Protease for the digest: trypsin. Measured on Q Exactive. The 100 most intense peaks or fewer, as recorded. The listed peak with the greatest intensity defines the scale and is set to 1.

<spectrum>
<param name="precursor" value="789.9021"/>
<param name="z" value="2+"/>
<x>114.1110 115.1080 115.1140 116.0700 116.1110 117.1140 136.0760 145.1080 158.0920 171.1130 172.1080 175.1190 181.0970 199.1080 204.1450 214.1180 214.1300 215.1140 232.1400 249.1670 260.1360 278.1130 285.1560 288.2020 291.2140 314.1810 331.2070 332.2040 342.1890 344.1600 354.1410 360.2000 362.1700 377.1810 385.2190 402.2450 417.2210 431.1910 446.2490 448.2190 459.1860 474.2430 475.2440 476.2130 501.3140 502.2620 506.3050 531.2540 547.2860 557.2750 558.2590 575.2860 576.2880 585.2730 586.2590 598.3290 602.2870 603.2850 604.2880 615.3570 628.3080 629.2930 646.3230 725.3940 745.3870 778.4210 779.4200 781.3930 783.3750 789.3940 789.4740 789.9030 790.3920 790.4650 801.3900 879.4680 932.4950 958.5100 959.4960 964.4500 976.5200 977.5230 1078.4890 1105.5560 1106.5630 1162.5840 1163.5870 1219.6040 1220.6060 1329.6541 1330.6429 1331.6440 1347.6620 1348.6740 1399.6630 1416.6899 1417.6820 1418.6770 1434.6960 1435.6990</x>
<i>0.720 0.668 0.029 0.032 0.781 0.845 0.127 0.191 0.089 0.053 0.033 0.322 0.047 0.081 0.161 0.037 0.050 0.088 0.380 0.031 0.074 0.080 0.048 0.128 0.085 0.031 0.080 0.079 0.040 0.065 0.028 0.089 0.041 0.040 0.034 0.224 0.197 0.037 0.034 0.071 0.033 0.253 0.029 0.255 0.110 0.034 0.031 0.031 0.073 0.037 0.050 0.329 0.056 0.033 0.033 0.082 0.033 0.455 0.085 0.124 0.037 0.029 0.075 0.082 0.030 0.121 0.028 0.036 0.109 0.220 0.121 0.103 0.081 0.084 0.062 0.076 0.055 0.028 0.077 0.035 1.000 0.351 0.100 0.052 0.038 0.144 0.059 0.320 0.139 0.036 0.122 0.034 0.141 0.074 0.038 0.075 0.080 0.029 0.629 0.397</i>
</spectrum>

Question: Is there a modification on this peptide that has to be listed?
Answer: Yes, this peptide carries an iTRAQ 4-plex tag on the N-terminus.

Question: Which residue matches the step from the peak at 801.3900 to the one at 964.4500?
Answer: Spacing 163.0600 -> tyrosine (Y), residue mass 163.0633.

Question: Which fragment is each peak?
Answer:
175.1190,y1
331.2070,y3
402.2450,y4
501.3140,y5
615.3570,y6
778.4210,y7
879.4680,y8
976.5200,y9
1105.5560,y10
1162.5840,y11
1219.6040,y12
232.1400,b1
360.2000,b2
417.2210,b3
474.2430,b4
603.2850,b5
801.3900,b7
964.4500,b8
1078.4890,b9
1347.6620,b12
158.0920,y1-17
214.1300,y2-18
215.1140,y2-17
314.1810,y3-17
385.2190,y4-17
598.3290,y6-17
958.5100,y9-18
959.4960,y9-17
342.1890,b2-18
585.2730,b5-18
586.2590,b5-17
783.3750,b7-18
1329.6541,b12-18
1330.6429,b12-17
204.1450,a1
332.2040,a2
446.2490,a4
575.2860,a5
781.3930,precursor-17^2+
789.9030,precursor^2+
171.1130,int. VA
181.0970,int. PT-18
199.1080,int. PT
214.1180,int. NV
278.1130,int. YN
285.1560,int. NVA
344.1600,int. PTY-18
362.1700,int. PTY
377.1810,int. YNV
448.2190,int. YNVA
476.2130,int. PTYN
646.3230,int. PTYNVA
136.0760,immonium Y
145.1080,cleaved tag
114.1110,tag reporter
115.1080,tag reporter
115.1140,tag reporter
116.1110,tag reporter
117.1140,tag reporter
475.2440,b4 isotope
576.2880,a5 isotope
604.2880,b5 isotope
779.4200,y7 isotope
977.5230,y9 isotope
1106.5630,y10 isotope
1163.5870,y11 isotope
1220.6060,y12 isotope
1331.6440,b12-17 isotope
1348.6740,b12 isotope

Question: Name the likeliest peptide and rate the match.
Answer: [+144.1021]-SQGGEPTYNVAVGR - 99%

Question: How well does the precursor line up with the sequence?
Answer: Taking 789.9033 as the calculated m/z, the error equals -1.5 ppm.

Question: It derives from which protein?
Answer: Profilin-2 (Pfn2, Q9JJV2), residues 92 to 105.

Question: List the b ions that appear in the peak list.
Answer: b1, b2, b3, b4, b5, b7, b8, b9 and b12.

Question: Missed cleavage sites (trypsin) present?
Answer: No.